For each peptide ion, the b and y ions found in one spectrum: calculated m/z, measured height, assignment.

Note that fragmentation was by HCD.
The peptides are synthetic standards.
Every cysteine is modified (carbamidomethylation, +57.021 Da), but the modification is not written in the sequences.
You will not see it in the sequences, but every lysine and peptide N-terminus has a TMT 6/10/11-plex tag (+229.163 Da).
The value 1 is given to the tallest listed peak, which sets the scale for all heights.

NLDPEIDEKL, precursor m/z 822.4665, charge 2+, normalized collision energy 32
572.324|1.00 "b3+"
1072.609|0.63 "y7+"
618.402|0.22 "y3+"
344.213|0.15 "b1+"
457.297|0.11 "b2+"
1026.531|0.11 "b7+"
756.919|0.10 "b9++"
489.360|0.08 "y2+"
1187.636|0.07 "y8+"
733.429|0.06 "y4+"
846.513|0.06 "y5+"
798.419|0.05 "b5+"
1300.720|0.04 "y9+"
911.504|0.03 "b6+"
1155.573|0.03 "b8+"
975.556|0.01 "y6+"

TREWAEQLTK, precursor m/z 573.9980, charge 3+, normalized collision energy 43
477.323|1.00 "y2+"
376.276|0.63 "y1+"
565.793|0.49 "b7++"
501.764|0.43 "b6++"
590.407|0.43 "y3+"
308.684|0.20 "b3++"
1002.521|0.18 "b6+"
437.243|0.15 "b5++"
718.466|0.14 "y4+"
244.163|0.13 "b2++"
401.724|0.11 "b4++"
1130.579|0.09 "b7+"
622.335|0.07 "b8++"
331.218|0.06 "b1+"
616.362|0.06 "b3+"
873.478|0.06 "b5+"
487.319|0.05 "b2+"
918.546|0.05 "y6+"
672.859|0.04 "b9++"
1104.625|0.04 "y7+"
802.441|0.03 "b4+"
695.388|0.02 "y9++"
1243.663|0.02 "b8+"
1344.711|0.02 "b9+"
239.165|0.01 "y2++"
424.258|0.01 "y5++"

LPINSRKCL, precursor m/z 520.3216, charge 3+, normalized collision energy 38
608.855|1.00 "y8++"
343.254|0.79 "b1+"
553.391|0.18 "b3+"
649.390|0.17 "y3+"
667.434|0.08 "b4+"
292.133|0.07 "y2+"
455.787|0.07 "b6++"
440.307|0.04 "b2+"
446.765|0.04 "y5++"
503.787|0.03 "y6++"
403.249|0.02 "y4++"
560.329|0.02 "y7++"
910.567|0.02 "b6+"
1216.703|0.02 "y8+"
132.102|0.01 "y1+"

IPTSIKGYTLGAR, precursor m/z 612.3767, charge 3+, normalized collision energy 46
343.254|1.00 "b1+"
175.119|0.85 "y1+"
746.938|0.56 "y12++"
737.394|0.37 "y7+"
416.262|0.18 "y4+"
628.387|0.17 "b4+"
578.379|0.16 "b7++"
303.178|0.15 "y3+"
517.309|0.12 "y5+"
647.888|0.12 "y10++"
698.411|0.11 "y11++"
1094.652|0.10 "y8+"
1294.768|0.10 "y10+"
680.373|0.09 "y6+"
549.868|0.08 "b6++"
659.910|0.08 "b8++"
541.355|0.07 "b3+"
1492.869|0.06 "y12+"
246.156|0.05 "y2+"
547.830|0.05 "y8++"
710.434|0.05 "b9++"
604.372|0.04 "y9++"
741.471|0.04 "b5+"
1395.816|0.04 "y11+"
795.487|0.03 "b11++"
1207.736|0.03 "y9+"
440.307|0.02 "b2+"

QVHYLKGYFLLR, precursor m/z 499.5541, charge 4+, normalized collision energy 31
701.426|1.00 "y9++"
619.895|0.86 "y8++"
297.682|0.63 "b3++"
563.353|0.62 "y7++"
457.297|0.51 "b2+"
594.356|0.33 "b3+"
379.213|0.24 "b4++"
175.119|0.20 "y1+"
358.229|0.19 "b1+"
409.925|0.17 "b6+++"
768.440|0.17 "y6+"
548.355|0.15 "y4+"
483.287|0.11 "b8+++"
532.310|0.10 "b9+++"
428.932|0.08 "b7+++"
513.640|0.07 "y10+++"
120.081|0.06 "Imm-F"
435.755|0.06 "b5++"
570.004|0.06 "b10+++"
769.956|0.05 "y10++"
401.287|0.04 "y3+"
711.419|0.04 "y5+"
288.203|0.02 "y2+"
607.699|0.02 "b11+++"
724.427|0.02 "b8++"
757.419|0.02 "b4+"
797.961|0.02 "b9++"
854.503|0.02 "b10++"
274.681|0.01 "y4++"
467.953|0.01 "y9+++"
546.662|0.01 "y11+++"

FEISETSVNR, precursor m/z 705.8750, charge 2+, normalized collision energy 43
175.119|1.00 "y1+"
506.281|0.98 "b2+"
706.397|0.52 "b4+"
377.239|0.49 "b1+"
619.365|0.42 "b3+"
576.310|0.31 "y5+"
835.440|0.24 "b5+"
289.162|0.17 "y2+"
475.262|0.15 "y4+"
905.469|0.13 "y8+"
792.385|0.11 "y7+"
936.488|0.10 "b6+"
388.230|0.09 "y3+"
1023.520|0.08 "b7+"
1034.511|0.08 "y9+"
705.353|0.05 "y6+"

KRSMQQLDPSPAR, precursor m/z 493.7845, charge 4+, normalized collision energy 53
175.119|1.00 "y1+"
527.294|0.53 "y5+"
343.209|0.35 "y3+"
430.241|0.21 "y4+"
481.305|0.18 "b4++"
545.334|0.17 "b5++"
246.156|0.08 "y2+"
248.515|0.07 "b2+++"
294.218|0.06 "b1++"
363.892|0.05 "b5+++"
609.363|0.05 "b6++"
277.525|0.04 "b3+++"
372.268|0.04 "b2++"
406.578|0.04 "b6+++"
415.784|0.04 "b3++"
172.108|0.02 "y3++"

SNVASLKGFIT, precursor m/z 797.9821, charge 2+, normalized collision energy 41
431.245|1.00 "b2+"
688.383|0.69 "b5+"
530.314|0.66 "b3+"
601.351|0.63 "b4+"
608.377|0.49 "b8++"
317.202|0.48 "b1+"
681.911|0.41 "b9++"
579.866|0.37 "b7++"
801.467|0.25 "b6+"
794.497|0.20 "y5+"
994.613|0.12 "y7+"
1065.651|0.12 "y8+"
738.453|0.11 "b10++"
907.581|0.07 "y6+"
1164.719|0.03 "y9+"
1278.762|0.03 "y10+"

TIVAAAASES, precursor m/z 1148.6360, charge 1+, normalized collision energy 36
614.407|1.00 "b4+"
444.302|0.99 "b2+"
543.370|0.99 "b3+"
685.445|0.77 "b5+"
331.218|0.74 "b1+"
756.482|0.43 "b6+"
827.519|0.16 "b7+"
914.551|0.04 "b8+"
1043.593|0.02 "b9+"